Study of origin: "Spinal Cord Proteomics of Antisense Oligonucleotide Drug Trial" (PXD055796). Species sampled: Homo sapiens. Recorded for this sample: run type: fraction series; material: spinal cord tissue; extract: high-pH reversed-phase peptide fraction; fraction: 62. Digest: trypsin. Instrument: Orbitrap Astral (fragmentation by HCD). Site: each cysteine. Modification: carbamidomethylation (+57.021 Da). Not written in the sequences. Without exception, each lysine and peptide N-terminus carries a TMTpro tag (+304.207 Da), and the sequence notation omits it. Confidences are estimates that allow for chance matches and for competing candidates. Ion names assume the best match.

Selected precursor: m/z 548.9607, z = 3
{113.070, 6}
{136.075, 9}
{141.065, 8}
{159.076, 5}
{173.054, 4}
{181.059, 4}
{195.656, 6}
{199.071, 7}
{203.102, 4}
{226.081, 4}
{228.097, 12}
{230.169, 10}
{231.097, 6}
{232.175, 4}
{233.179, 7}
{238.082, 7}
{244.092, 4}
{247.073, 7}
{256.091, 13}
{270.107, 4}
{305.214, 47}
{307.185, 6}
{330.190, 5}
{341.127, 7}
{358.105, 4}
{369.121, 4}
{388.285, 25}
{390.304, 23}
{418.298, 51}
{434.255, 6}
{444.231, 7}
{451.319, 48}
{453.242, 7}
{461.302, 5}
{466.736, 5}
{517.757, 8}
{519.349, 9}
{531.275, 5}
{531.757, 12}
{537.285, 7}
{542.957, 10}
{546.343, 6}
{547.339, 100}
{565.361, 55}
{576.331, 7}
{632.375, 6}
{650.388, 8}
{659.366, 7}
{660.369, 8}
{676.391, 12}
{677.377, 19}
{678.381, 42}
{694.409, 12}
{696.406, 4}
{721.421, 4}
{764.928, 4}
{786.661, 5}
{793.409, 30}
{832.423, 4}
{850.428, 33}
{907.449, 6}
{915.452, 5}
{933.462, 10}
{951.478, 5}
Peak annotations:
451.319 → y1
565.361 → y2
694.409 → y3
418.298 → b1
547.339 → b2
678.381 → b3
793.409 → b4
850.428 → b5
951.478 → b6
676.391 → y3-H2O
677.377 → y3-NH3
660.369 → b3-H2O
832.423 → b5-H2O
933.462 → b6-H2O
390.304 → a1
519.349 → a2
650.388 → a3
542.957 → prec-H2O^3
141.065 → internal GT-H2O
159.076 → internal GT
173.054 → internal DG
203.102 → internal TE-CO
226.081 → internal EN-H2O
231.097 → internal TE
244.092 → internal EN
247.073 → internal MD
305.214 → tag ion
Sequence: IEMDGTENK (high)
Calculated monoisotopic mass: 1643.8686 Da | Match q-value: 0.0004 | Protein match: Alpha-enolase (ENO1, P06733) | Observed mass: 1643.860 Da | Order taken from the database: none